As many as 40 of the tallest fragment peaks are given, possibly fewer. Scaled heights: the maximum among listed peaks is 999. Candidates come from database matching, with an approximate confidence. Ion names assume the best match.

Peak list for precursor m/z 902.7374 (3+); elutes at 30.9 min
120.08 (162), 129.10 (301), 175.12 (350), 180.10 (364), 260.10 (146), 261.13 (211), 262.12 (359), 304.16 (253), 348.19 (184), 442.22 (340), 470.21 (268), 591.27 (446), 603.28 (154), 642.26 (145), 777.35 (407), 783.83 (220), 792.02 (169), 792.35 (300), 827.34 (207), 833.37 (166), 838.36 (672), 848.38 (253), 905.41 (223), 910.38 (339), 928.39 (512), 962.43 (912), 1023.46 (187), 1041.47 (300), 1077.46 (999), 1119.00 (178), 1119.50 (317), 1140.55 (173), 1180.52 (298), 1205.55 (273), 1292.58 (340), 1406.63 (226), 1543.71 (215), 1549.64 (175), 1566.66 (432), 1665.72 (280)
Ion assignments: y10 1077.46, y9 962.43, b9 928.39, y5 591.27, y14 1566.66, y6 777.35, b2 262.12, y1 175.12, a4 442.22, y12 1292.58, b9-H2O 910.38, y21++ isotope 1119.50, b10 1041.47, y22+++ isotope 792.35, y15 1665.72, y11 1205.55, b4 470.21, y7 848.38, y2 304.16, y13 1406.63, y8 905.41, y14++ 783.83, b8 827.34, b10-H2O 1023.46, y21++ 1119.00, y14-NH3 1549.64, b11 1140.55, y22+++ 792.02, y15++ 833.37, imm F 120.08, y11++ 603.28, int. VC(cam) 260.10, b6 642.26
Candidates, best first:
* FNAHGDANTIVC(cam)NSKDGGAWGTEQ(deam)R [near certain]
Molecular formula: C112H168N36O41S
Monoisotopic mass: 2705.1888 Da
Precursor error: +0.6 ppm
Matched intensity: 82%
Source protein: Galectin-1 (LGALS1, P09382)
Neutral mass: 2705.190 Da
Order not fixed by the main ion series: F1-N2, G5-D6, A7-N8, G21-E23

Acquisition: In terms of species, the sample is from Homo sapiens. Experimental condition: clinical group: histologically normal; time: fetal; material: testis; extract: basic reversed-phase peptide fractionation; method: basic reversed-phase fractionation, LTQ Orbitrap Elite; fraction: 23. Enzyme: trypsin. Note that fragmentation was by HCD.